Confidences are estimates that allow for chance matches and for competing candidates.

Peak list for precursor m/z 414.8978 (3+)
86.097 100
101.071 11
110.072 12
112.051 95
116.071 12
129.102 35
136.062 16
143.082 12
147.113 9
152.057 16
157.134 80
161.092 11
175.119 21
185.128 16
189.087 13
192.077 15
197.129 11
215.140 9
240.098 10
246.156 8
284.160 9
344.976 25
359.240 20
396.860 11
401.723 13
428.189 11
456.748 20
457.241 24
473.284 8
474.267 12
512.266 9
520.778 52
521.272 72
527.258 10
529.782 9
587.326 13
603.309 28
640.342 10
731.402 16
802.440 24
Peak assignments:
175.12  y1
246.16  y2
359.24  y3
474.27  y4
603.31  y5
731.40  y6
802.44  y7
401.72  y7^2+
529.78  y9^2+
185.13  b2
457.24  y4-NH3
456.75  y8-H2O^2+
520.78  y9-H2O^2+
521.27  y9-NH3^2+
157.13  a2
86.10  immonium L/I
101.07  immonium Q
Rank 1: ALQQAKEDLAR
Estimated confidence: confident, 99%
Formula: C52H91N17O18
Calculated monoisotopic mass: 1241.6728 Da
Precursor error: -1.0 ppm
Matched intensity: 58%
Peptide ends: one end was not made by the enzyme
Residues whose order the peaks leave open: A1-L2

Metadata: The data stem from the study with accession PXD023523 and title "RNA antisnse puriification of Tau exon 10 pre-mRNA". Organism(s): Homo sapiens. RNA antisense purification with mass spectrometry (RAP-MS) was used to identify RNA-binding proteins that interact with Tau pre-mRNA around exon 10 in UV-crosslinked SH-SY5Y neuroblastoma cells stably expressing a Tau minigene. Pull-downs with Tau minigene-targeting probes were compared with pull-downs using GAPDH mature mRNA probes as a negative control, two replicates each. Recorded for this sample: strain: SH-SY5Y; material: cells; genotype: stably expressing Tau minigene; treatment: Tau minigene pre-mRNA probe pull-down; extract: RNA antisense purification after UV crosslinking. Enzymatic digestion was performed using trypsin. Fragment spectra were generated by HCD and measured on Q Exactive HF.